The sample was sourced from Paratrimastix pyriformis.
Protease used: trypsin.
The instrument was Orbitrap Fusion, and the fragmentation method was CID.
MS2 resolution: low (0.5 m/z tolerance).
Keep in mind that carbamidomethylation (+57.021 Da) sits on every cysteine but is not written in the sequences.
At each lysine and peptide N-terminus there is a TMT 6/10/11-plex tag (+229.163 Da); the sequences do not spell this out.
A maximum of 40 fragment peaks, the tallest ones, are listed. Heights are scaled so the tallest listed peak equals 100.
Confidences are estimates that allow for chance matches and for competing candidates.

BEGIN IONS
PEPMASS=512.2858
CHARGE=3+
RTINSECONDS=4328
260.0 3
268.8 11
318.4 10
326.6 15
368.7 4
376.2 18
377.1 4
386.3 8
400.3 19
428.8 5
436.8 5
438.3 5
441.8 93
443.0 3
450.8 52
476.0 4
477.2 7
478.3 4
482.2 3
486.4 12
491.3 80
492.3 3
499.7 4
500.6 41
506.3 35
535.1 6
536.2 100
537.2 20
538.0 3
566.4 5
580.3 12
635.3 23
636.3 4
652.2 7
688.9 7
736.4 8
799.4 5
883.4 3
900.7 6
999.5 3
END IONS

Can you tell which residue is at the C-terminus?
Lysine, written K.

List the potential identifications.
AHVDFTVCK (secure)

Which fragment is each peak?
268.8: y2^2
318.4: y3^2
326.6: b4^2
368.7: y4^2
376.2: y1
377.1: y1 isotope
400.3: b5^2
438.3: b2
441.8: b6-H2O^2 or y5^2
450.8: b6^2
499.7: y6^2
500.6: b7^2
506.3: parent-H2O^3
536.2: y2
580.3: b8^2
635.3: y3
636.3: y3 isotope
652.2: b4
736.4: y4
799.4: b5
883.4: y5
999.5: b7

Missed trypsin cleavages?
No missed sites.

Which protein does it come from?
ALG3 protein (PAPYR_10632, A0ABQ8U8D8), residues 1819 to 1827; it is shared, with other genes numbering 1.